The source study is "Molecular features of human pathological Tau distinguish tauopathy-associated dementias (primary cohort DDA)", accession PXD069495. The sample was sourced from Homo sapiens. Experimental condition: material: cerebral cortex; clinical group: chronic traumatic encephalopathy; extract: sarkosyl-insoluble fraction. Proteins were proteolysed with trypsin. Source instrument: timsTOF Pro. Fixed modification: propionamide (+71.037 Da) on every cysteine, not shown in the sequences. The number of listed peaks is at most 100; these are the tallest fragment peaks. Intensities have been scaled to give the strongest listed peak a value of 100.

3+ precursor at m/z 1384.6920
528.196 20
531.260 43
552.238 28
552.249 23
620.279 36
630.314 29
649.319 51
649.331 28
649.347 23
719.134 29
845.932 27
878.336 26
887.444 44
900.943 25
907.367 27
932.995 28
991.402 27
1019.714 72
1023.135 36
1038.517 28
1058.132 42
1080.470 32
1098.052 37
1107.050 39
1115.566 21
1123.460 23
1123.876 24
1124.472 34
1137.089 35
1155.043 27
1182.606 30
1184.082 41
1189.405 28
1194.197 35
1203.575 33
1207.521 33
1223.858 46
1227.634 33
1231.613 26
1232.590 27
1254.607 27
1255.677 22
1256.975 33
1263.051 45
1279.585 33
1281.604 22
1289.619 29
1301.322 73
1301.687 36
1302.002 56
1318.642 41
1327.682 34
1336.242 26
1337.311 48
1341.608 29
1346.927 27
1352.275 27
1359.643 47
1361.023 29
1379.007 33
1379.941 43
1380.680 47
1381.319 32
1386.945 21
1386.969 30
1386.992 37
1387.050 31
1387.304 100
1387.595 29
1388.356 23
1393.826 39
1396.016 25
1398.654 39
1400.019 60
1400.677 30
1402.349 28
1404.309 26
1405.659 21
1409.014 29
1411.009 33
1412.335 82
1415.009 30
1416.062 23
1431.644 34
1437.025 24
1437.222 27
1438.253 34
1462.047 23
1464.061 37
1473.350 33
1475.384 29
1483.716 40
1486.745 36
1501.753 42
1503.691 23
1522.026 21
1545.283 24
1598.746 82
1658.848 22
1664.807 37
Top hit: SYPGSQLDILIDQGKDDQFLLDGQLLPDNFIAACTEK [55%]; alternatively VPLAM(ox)ASSLFRVPEPPSSHSQGSGPSSGSPERGGDGLTFPR [10%]
Another sequence also explains some of the peaks.
Assigned peaks, taking the likeliest candidate: y11 1279.585, y15^2 845.932, y35^3 1301.322, b6 620.279, b22^2 1231.613, b25^2 1380.680, b26^2 1437.222, b30-H2O^2 1664.807, parent-NH3^3 1379.007